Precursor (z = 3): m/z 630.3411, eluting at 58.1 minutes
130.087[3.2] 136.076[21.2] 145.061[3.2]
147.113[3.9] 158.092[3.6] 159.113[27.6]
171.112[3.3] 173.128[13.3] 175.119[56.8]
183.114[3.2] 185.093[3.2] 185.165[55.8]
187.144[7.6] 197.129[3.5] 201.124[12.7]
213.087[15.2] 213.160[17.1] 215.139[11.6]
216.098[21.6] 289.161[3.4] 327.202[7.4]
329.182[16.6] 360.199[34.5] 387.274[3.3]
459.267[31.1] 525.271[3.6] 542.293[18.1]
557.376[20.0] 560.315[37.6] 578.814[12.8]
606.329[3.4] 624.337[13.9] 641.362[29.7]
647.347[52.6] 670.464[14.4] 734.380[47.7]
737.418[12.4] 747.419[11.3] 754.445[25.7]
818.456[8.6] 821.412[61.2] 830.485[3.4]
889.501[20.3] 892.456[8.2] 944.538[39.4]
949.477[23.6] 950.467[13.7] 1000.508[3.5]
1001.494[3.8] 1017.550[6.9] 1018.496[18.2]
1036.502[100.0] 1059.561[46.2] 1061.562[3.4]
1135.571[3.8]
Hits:
1. LVGGVTNLVSGASSSTVANR (0.99)
Formula: C78H137N25O29 | Calculated mass: 1888.0014 Da | Precursor error: +0.0 ppm | Matched intensity: 68% | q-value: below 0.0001 | Stretches of unproven order: L1-V2, V5-N7
Peak identities:
- 145.061: int(SG)
- 158.092: y1-NH3
- 171.112: int(VA)
- 173.128: int(VT-CO)
- 175.119: y1
- 183.114: int(VT-H2O)
- 185.165: a2
- 201.124: int(VT)
- 213.160: b2
- 216.098: int(TN)
- 289.161: y2
- 327.202: b4
- 329.182: int(TNL)
- 360.199: y3
- 459.267: y4
- 560.315: y5
- 624.337: p-H2O(3+)
- 641.362: b7
- 647.347: y6
- 734.380: y7
- 737.418: b8-NH3
- 754.445: b8
- 821.412: y8
- 892.456: y9
- 949.477: y10
- 1018.496: y11-H2O
- 1036.502: y11
- 1135.571: y12

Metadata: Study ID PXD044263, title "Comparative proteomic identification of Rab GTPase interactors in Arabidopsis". This sample is of Arabidopsis thaliana origin. Recorded for this sample: strain: Col-0; material: roots; treatment: naphthyl acetic acid; dose: 5 µM; time: 3 days after treatment (17 days growth); medium: 0.3x Murashige and Skoog, 1% sucrose, liquid; extract: anti-GFP co-immunoprecipitation of crosslinked microsomes. The digesting enzyme was trypsin. Run on Q Exactive.